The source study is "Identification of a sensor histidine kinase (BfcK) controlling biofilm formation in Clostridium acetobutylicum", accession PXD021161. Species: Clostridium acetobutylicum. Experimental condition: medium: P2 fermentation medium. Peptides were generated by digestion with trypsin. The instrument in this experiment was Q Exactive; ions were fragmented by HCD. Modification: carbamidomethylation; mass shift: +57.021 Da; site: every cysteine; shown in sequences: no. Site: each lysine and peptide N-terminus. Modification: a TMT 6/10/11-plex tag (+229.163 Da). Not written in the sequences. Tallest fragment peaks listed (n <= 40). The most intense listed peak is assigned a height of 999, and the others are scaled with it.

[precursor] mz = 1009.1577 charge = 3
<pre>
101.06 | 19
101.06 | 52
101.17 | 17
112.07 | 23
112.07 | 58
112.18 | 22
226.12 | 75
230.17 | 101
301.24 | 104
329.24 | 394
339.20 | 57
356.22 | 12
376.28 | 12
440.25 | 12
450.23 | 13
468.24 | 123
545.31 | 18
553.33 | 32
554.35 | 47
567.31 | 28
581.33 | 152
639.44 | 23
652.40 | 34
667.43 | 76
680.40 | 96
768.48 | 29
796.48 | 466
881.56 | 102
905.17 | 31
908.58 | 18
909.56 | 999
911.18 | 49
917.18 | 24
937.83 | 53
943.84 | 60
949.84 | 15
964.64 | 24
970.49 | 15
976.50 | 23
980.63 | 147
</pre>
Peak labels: nothing assigned
Proposed peptide: no confident match